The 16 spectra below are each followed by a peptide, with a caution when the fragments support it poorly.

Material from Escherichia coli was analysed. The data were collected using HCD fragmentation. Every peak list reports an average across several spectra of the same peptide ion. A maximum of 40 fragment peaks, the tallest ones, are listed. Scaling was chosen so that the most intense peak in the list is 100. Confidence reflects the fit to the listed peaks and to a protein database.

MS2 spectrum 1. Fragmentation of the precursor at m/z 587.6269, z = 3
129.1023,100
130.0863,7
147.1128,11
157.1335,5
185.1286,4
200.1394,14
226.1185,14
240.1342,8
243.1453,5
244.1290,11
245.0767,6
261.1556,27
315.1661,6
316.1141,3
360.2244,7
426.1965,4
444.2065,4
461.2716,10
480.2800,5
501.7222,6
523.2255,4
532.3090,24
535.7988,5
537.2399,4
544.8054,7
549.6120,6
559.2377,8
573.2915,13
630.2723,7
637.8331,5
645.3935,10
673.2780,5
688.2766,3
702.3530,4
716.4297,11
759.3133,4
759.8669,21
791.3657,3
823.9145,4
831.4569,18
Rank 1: (carb)-AKDEADEKDAIATVNK
Probability: 80%
Not ruled out: AK(carb)DEADEKDAIATVNK, probability 10%; AKDEADEK(carb)DAIATVNK, probability 10%
Interpreted peaks for the leading candidate: 147.1128 [y1], 261.1556 [y2], 360.2244 [y3], 461.2716 [y4], 532.3090 [y5], 645.3935 [y6], 716.4297 [y7], 831.4569 [y8], 480.2800 [y9++], 544.8054 [y10++], 637.8331 [y12++], 702.3530 [y13++], 759.8669 [y14++], 823.9145 [y15++], 549.6120 [y15+++], 243.1453 [b2], 673.2780 [b6], 523.2255 [b9++], 129.1023 [y1-H2O], 130.0863 [y1-NH3], 244.1290 [y2-NH3], 535.7988 [y10-H2O++], 226.1185 [b2-NH3], 157.1335 [internal AI-CO], 185.1286 [internal AI], 245.0767 [internal DE], 315.1661 [internal KDA], 316.1141 [internal DEA], 444.2065 [internal KDEA]

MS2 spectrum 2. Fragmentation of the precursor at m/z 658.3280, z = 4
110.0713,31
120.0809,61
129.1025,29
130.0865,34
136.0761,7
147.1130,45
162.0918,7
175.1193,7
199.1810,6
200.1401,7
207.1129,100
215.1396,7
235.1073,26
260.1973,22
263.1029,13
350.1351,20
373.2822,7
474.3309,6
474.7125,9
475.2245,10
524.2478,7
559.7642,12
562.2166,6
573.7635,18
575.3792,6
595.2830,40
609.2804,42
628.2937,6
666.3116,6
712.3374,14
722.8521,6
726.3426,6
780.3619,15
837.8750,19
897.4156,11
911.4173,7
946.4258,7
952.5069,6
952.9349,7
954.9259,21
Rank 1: SFDFILNTVAAPHNLDDFTTLLK + a potassium ion in place of a proton (+37.956 Da) (site open)
Probability: 90%
Not ruled out: none
Interpreted peaks: 147.1130 [y1], 260.1973 [y2], 373.2822 [y3], 474.3309 [y4], 575.3792 [y5], 952.5069 [y8], 235.1073 [b2], 726.3426 [b13++], 897.4156 [b16++], 954.9259 [b17++], 129.1025 [y1-H2O], 130.0865 [y1-NH3], 946.4258 [b17-NH3++], 207.1129 [a2], 215.1396 [internal TL], 263.1029 [internal DF], 110.0713 [immonium H], 120.0809 [immonium F]

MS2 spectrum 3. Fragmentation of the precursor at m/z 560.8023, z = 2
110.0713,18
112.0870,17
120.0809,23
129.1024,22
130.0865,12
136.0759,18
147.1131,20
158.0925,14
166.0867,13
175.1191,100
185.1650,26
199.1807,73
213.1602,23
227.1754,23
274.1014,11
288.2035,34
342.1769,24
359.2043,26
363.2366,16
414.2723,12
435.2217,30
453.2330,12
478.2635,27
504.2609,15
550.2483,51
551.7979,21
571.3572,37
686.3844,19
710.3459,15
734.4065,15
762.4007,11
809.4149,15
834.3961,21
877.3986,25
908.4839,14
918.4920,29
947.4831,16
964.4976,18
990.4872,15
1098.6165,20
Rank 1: LLADDIVPSR plus a sodium ion in place of a proton (+21.982 Da), site not determined
Probability: 99%
Not ruled out: none
Interpreted peaks: 175.1191 [y1], 359.2043 [y3], 571.3572 [y5], 686.3844 [y6], 504.2609 [y9++], 227.1754 [b2], 435.2217 [b4], 550.2483 [b5], 762.4007 [b7], 158.0925 [y1-NH3], 342.1769 [y3-NH3], 877.3986 [y8-NH3], 990.4872 [y9-NH3], 199.1807 [a2], 734.4065 [a7], 551.7979 [prec-H2O++], 185.1650 [internal IV-CO], 213.1602 [internal IV], 112.0870 [immonium R-NH3]

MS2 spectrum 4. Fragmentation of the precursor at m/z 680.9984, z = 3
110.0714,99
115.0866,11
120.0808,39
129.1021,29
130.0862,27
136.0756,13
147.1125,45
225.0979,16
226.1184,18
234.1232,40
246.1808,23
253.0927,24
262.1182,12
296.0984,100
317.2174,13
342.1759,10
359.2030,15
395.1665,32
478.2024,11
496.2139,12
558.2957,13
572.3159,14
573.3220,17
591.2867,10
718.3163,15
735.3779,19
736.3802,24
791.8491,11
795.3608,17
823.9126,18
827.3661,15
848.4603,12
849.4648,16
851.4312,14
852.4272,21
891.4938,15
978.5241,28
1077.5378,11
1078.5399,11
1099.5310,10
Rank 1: (carb)-DHVTLGEMHSGLDFAAAVK
Probability: 99%
Not ruled out: none
Modified residues: carbamylation on the N-terminus; Calculated monoisotopic mass: 2039.9735 Da
Interpreted peaks: 147.1125 [y1], 246.1808 [y2], 317.2174 [y3], 891.4938 [y9], 978.5241 [y10], 558.2957 [y11++], 823.9126 [y16++], 296.0984 [b2], 395.1665 [b3], 496.2139 [b4], 795.3608 [b7], 718.3163 [b13++], 791.8491 [b14++], 827.3661 [b15++], 129.1021 [y1-H2O], 130.0862 [y1-NH3], 478.2024 [b4-H2O], 591.2867 [b5-H2O], 225.0979 [internal HS], 110.0714 [immonium H], 120.0808 [immonium F]

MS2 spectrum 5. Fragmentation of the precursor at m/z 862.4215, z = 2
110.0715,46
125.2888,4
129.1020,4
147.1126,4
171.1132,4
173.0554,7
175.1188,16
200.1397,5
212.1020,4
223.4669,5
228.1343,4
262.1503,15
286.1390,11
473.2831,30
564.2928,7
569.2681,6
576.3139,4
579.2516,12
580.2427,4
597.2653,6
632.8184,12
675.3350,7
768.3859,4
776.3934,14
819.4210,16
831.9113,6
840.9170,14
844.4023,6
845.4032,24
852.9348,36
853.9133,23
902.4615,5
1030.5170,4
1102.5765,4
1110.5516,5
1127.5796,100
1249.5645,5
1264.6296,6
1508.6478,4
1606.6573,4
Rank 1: (carb)-ELSSHPQNLSDGQIR
Probability: 99%
Not ruled out: none
Modified residues: carbamylation on the N-terminus; Calculated monoisotopic mass: 1722.8285 Da
Interpreted peaks: 175.1188 [y1], 473.2831 [y4], 675.3350 [y6], 902.4615 [y8], 1030.5170 [y9], 1127.5796 [y10], 564.2928 [y10++], 1264.6296 [y11], 632.8184 [y11++], 776.3934 [y14++], 173.0554 [b1], 286.1390 [b2], 597.2653 [b5], 1110.5516 [y10-NH3], 579.2516 [b5-H2O], 569.2681 [a5], 853.9133 [prec-NH3++], 200.1397 [internal NL-CO], 228.1343 [internal NL], 110.0715 [immonium H]

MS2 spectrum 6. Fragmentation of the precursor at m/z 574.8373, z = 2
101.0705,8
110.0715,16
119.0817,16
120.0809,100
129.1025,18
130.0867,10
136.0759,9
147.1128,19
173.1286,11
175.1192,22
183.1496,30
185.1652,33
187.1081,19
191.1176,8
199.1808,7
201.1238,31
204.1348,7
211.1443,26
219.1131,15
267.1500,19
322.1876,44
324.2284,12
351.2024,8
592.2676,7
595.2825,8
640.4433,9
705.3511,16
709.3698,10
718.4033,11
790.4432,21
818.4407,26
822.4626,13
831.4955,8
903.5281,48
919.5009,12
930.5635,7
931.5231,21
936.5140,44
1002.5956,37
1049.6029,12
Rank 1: FAVITELVTR
Probability: 90%
Not ruled out: none
Modified residues: none; Calculated monoisotopic mass: 1147.6601 Da
Interpreted peaks: 175.1192 [y1], 718.4033 [y6], 831.4955 [y7], 930.5635 [y8], 219.1131 [b2], 191.1176 [a2], 120.0809 [immonium F]

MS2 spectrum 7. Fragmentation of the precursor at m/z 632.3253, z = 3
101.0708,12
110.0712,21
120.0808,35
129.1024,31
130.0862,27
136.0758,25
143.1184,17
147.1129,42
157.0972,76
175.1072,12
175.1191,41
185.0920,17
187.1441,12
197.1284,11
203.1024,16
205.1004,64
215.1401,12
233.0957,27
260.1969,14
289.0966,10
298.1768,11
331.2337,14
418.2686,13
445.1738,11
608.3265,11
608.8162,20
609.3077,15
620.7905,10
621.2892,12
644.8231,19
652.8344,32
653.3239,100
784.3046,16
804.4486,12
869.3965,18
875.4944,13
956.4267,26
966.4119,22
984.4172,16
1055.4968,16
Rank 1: TM(ox)ACGIAGLSVAADSLSAIK
Probability: 90%
Not ruled out: none
Modified residues: oxidation on M2; Calculated monoisotopic mass: 1893.9540 Da
Interpreted peaks: 147.1129 [y1], 260.1969 [y2], 331.2337 [y3], 418.2686 [y4], 804.4486 [y8], 875.4944 [y9], 129.1024 [y1-H2O], 130.0862 [y1-NH3], 185.0920 [b2-CH4SO]

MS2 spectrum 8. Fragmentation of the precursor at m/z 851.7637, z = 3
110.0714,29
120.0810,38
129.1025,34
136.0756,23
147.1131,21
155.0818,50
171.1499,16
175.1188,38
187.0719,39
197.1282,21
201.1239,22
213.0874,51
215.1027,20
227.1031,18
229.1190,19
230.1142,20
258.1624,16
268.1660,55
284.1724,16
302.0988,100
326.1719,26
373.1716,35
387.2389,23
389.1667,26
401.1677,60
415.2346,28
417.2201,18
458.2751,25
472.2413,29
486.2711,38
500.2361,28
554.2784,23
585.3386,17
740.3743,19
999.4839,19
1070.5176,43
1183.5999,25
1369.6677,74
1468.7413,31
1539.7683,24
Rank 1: GEDVVVPGLF(deam)AVGEIAC(cam)VSVHGANR
Probability: 99%
Not ruled out: none
Modified residues: deamidation on F10 and carbamidomethylation on C17; Calculated monoisotopic mass: 2552.2693 Da
Interpreted peaks: 175.1188 [y1], 417.2201 [y4], 554.2784 [y5], 740.3743 [y7], 999.4839 [y9], 1070.5176 [y10], 1183.5999 [y11], 1369.6677 [y13], 1468.7413 [y14], 1539.7683 [y15], 187.0719 [b2], 302.0988 [b3], 401.1677 [b4], 500.2361 [b5], 373.1716 [a4], 472.2413 [a5], 155.0818 [internal PG], 197.1282 [internal VP], 215.1027 [internal DV], 268.1660 [internal PGL], 110.0714 [immonium H], 120.0810 [immonium F]

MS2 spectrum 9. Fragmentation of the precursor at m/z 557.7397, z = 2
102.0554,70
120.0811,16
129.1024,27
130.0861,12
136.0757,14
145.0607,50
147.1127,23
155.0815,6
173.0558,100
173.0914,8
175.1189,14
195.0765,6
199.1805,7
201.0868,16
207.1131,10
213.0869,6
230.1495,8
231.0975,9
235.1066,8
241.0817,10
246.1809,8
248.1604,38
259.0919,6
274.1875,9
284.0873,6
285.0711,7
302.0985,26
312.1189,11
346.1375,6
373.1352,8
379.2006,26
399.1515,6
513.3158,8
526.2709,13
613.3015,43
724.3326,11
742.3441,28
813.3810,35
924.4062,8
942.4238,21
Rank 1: (carb)-EEAESFMTK
Probability: 99%
Not ruled out: none
Modified residues: carbamylation on the N-terminus; Calculated monoisotopic mass: 1113.4648 Da
Interpreted peaks: 147.1127 [y1], 248.1604 [y2], 379.2006 [y3], 526.2709 [y4], 613.3015 [y5], 742.3441 [y6], 813.3810 [y7], 942.4238 [y8], 173.0558 [b1], 302.0985 [b2], 373.1352 [b3], 129.1024 [y1-H2O], 130.0861 [y1-NH3], 230.1495 [y2-H2O], 724.3326 [y6-H2O], 924.4062 [y8-H2O], 284.0873 [b2-H2O], 145.0607 [a1], 173.0914 [internal EA-CO], 201.0868 [internal EA], 207.1131 [internal SF-CO], 235.1066 [internal SF], 102.0554 [immonium E], 120.0811 [immonium F]

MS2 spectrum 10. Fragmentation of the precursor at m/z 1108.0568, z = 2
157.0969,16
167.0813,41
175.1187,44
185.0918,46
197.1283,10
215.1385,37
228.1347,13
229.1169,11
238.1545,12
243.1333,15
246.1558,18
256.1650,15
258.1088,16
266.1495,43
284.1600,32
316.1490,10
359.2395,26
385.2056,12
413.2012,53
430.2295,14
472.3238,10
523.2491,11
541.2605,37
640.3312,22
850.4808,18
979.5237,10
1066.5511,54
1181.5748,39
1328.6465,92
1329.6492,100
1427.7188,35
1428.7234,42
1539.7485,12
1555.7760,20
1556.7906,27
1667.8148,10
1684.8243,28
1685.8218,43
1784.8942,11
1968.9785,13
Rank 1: KISCVEQVFDSETNYILAR
Probability: 99%
Not ruled out: none
Modified residues: none; Calculated monoisotopic mass: 2214.0991 Da
Interpreted peaks: 175.1187 [y1], 246.1558 [y2], 359.2395 [y3], 472.3238 [y4], 850.4808 [y7], 979.5237 [y8], 1066.5511 [y9], 1181.5748 [y10], 1328.6465 [y11], 1427.7188 [y12], 1555.7760 [y13], 1684.8243 [y14], 1329.6492 [y11 13C], 1428.7234 [y12 13C], 1556.7906 [y13 13C], 1685.8218 [y14 13C]

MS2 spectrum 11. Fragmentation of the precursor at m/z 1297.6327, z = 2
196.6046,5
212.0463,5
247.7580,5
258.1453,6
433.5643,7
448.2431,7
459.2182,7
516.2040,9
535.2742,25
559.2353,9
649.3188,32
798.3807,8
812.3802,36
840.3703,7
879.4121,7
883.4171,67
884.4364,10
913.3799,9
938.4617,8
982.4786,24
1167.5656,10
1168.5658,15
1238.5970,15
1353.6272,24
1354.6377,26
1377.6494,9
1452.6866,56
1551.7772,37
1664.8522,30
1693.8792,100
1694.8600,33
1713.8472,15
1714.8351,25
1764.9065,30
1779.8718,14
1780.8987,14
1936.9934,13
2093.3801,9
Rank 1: SVANSQDIDLVVDANAVAYNSSDVK
Probability: 75%
Not ruled out: SVANSQDIDLVVN(deam)ANAVAYNSSDVK, probability 10%
Interpreted peaks for the leading candidate: 448.2431 [y4], 535.2742 [y5], 649.3188 [y6], 812.3802 [y7], 883.4171 [y8], 982.4786 [y9], 1167.5656 [y11], 1238.5970 [y12], 1353.6272 [y13], 1452.6866 [y14], 1551.7772 [y15], 1664.8522 [y16], 1779.8718 [y17], 258.1453 [b3], 459.2182 [b5], 938.4617 [y18-NH3++], 798.3807 [b8-NH3], 913.3799 [b9-NH3], 1693.8792 [b17-H2O], 1694.8600 [b17-NH3], 1764.9065 [b18-H2O], 1168.5658 [y11 13C], 1354.6377 [y13 13C], 1780.8987 [y17 13C]

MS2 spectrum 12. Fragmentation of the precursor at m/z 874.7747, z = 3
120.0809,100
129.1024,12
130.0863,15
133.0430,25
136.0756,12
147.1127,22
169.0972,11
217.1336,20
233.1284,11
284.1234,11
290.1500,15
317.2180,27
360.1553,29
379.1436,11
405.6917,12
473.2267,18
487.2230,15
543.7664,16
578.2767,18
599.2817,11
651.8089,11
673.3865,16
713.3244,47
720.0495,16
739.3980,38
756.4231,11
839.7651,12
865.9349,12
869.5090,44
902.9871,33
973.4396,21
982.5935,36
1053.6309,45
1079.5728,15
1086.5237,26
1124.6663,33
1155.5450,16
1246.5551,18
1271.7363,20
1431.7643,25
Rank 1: FPDPAANPYLC(cam)FAALLM(cam)AGLDGIK
Probability: 85%
Not ruled out: PFDPAANPYLC(cam)FAALLM(cam)AGLDGIK, probability 5%
Modified residues: carbamidomethylation on C11 and carbamidomethylation on M17; Calculated monoisotopic mass: 2621.3022 Da
Interpreted peaks for the leading candidate: 147.1127 [y1], 317.2180 [y3], 673.3865 [y7], 360.1553 [b3], 599.2817 [b6], 713.3244 [b7], 973.4396 [b9], 1086.5237 [b10], 1246.5551 [b11], 129.1024 [y1-H2O], 130.0863 [y1-NH3], 217.1336 [a2], 169.0972 [internal PA], 284.1234 [internal DPA], 290.1500 [internal FAA], 379.1436 [internal C(cam)FA], 120.0809 [immonium F], 133.0430 [immonium C(cam)], 136.0756 [immonium Y]

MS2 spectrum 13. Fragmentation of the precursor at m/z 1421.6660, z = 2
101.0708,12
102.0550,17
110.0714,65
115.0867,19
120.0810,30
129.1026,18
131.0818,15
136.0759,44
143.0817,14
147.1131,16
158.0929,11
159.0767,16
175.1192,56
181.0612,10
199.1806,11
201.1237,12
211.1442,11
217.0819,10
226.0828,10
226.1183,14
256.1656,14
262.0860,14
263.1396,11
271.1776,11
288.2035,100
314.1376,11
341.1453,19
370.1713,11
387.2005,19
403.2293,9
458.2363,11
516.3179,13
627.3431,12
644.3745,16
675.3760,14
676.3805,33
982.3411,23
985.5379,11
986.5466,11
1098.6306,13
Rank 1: M(ox)ASENM(ox)TPQDYIGHHLNNLQLDLR
Probability: 85%
Not ruled out: anything else, probability 15%
Modified residues: oxidation on M1 and oxidation on M6; Calculated monoisotopic mass: 2841.3174 Da
Interpreted peaks: 175.1192 [y1], 288.2035 [y2], 403.2293 [y3], 516.3179 [y4], 644.3745 [y5], 985.5379 [y8], 1098.6306 [y9], 158.0929 [y1-NH3], 271.1776 [y2-NH3], 627.3431 [y5-NH3], 131.0818 [internal AS-CO], 159.0767 [internal AS], 217.0819 [internal SE], 226.1183 [internal PQ], 262.0860 [internal NM(ox)], 341.1453 [internal PQD], 101.0708 [immonium Q], 102.0550 [immonium E], 110.0714 [immonium H], 136.0759 [immonium Y], 986.5466 [y8 13C]

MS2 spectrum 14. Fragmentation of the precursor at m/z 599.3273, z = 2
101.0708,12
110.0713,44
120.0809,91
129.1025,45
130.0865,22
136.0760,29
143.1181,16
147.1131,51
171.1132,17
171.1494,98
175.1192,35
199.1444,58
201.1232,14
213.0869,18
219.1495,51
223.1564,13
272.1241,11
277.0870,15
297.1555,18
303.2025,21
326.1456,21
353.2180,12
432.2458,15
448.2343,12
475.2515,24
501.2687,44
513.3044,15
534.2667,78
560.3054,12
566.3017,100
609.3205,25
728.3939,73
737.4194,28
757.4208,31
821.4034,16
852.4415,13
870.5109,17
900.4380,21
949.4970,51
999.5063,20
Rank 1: VVVGDPAQEGVK
Probability: 99%
Not ruled out: none
Modified residues: none; Calculated monoisotopic mass: 1196.6401 Da
Interpreted peaks: 147.1131 [y1], 303.2025 [y3], 432.2458 [y4], 560.3054 [y5], 728.3939 [y7], 900.4380 [y9], 999.5063 [y10], 199.1444 [b2], 129.1025 [y1-H2O], 130.0865 [y1-NH3], 171.1494 [a2], 272.1241 [internal VGD], 297.1555 [internal PAQ], 101.0708 [immonium Q]

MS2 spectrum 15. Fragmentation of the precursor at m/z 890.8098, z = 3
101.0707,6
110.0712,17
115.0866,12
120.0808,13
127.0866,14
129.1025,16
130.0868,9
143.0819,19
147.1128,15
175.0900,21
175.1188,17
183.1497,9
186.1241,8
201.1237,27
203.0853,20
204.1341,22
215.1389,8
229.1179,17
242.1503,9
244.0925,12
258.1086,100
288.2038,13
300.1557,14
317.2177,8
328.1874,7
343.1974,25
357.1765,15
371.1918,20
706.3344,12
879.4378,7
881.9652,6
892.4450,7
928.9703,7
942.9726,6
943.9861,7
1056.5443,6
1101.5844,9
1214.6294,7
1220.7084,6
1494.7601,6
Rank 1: AADIVADAGM(ox)VIVSVPIHVTEQVIGK with a sodium ion in place of a proton (+21.982 Da) (unlocalised)
Probability: 90%
Not ruled out: none
Interpreted peaks: 147.1128 [y1], 204.1341 [y2], 317.2177 [y3], 1220.7084 [y11], 143.0819 [b2], 258.1086 [b3], 371.1918 [b4], 129.1025 [y1-H2O], 130.0868 [y1-NH3], 186.1241 [y2-H2O], 328.1874 [y6-H2O++], 115.0866 [a2], 343.1974 [a4], 201.1237 [internal VT], 229.1179 [internal DI], 300.1557 [internal ADI], 357.1765 [internal EQV], 101.0707 [immonium Q], 110.0712 [immonium H]

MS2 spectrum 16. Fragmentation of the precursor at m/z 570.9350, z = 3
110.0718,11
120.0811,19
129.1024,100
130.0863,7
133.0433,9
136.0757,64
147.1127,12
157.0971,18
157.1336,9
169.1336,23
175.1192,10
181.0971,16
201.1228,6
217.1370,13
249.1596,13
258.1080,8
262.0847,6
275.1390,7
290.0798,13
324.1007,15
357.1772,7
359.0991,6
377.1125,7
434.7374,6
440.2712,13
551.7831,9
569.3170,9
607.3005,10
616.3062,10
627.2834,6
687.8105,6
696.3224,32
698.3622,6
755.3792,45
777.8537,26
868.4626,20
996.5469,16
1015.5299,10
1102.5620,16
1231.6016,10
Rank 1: (carb)-IYC(cam)ESFLGEEHRK
Probability: 99%
Not ruled out: none
Modified residues: carbamylation on the N-terminus and carbamidomethylation on C3; Calculated monoisotopic mass: 1709.7832 Da
Interpreted peaks: 147.1127 [y1], 440.2712 [y3], 569.3170 [y4], 698.3622 [y5], 755.3792 [y6], 868.4626 [y7], 434.7374 [y7++], 1015.5299 [y8], 1102.5620 [y9], 551.7831 [y9++], 1231.6016 [y10], 616.3062 [y10++], 696.3224 [y11++], 777.8537 [y12++], 157.0971 [b1], 130.0863 [y1-NH3], 607.3005 [y10-H2O++], 687.8105 [y11-NH3++], 129.1024 [a1], 262.0847 [internal C(cam)E-CO], 290.0798 [internal C(cam)E], 324.1007 [internal YC(cam)], 359.0991 [internal C(cam)ES-H2O], 377.1125 [internal C(cam)ES], 110.0718 [immonium H], 120.0811 [immonium F], 133.0433 [immonium C(cam)], 136.0757 [immonium Y]